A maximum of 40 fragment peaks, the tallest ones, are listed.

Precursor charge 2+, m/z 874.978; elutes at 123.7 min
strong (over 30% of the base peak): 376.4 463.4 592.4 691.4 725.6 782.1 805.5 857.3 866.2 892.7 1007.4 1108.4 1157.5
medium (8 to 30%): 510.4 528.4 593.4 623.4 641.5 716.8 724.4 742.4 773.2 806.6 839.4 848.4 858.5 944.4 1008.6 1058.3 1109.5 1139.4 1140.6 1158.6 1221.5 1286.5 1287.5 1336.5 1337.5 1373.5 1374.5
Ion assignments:
- 376.4: y(1)
- 463.4: y(2)
- 510.4: b(5)-H2O
- 528.4: b(5)
- 592.4: y(3)
- 593.4: y(3) isotope
- 623.4: b(6)-H2O
- 641.5: b(6)
- 691.4: y(4)
- 724.4: b(7)-H2O
- 725.6: y(11)^2
- 742.4: b(7)
- 782.1: y(12)^2
- 805.5: y(5)
- 806.6: y(5) isotope
- 839.4: b(8)-H2O
- 857.3: b(8)
- 866.2: prec-H2O^2
- 892.7: y(6)
- 944.4: b(9)
- 1007.4: y(7)
- 1008.6: y(7) isotope
- 1058.3: b(10)
- 1108.4: y(8)
- 1109.5: y(8) isotope
- 1139.4: b(11)-H2O
- 1140.6: b(11)-NH3
- 1157.5: b(11)
- 1158.6: b(11) isotope
- 1221.5: y(9)
- 1286.5: b(12)
- 1287.5: b(12) isotope
- 1336.5: y(10)
- 1337.5: y(10) isotope
- 1373.5: b(13)
- 1374.5: b(13) isotope
Assignment: SVLLDLTDSNVESK[+229.1629]
Confidence in the match: 99%
Modified residues: a TMT 6/10/11-plex tag on K14; Chemical formula: C72[13C]4H130N17[15N]O28; Matched intensity: 96%; Protein: CD109 antigen (Cd109, Q8R422); Position in protein: 865-878; Taxon: Mus musculus

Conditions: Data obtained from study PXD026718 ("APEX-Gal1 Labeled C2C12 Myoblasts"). Sample organism: Mus musculus. Recorded for this sample: strain: C2C12; material: myoblast cells; treatment: APEX-galectin-1 proximity labeling; extract: streptavidin enrichment of biotinylated proteins. Protein digestion was performed with trypsin. The fragmentation method was CID, and the measurements were made on Orbitrap Fusion. The fragment scans are low resolution (about ±0.5 m/z).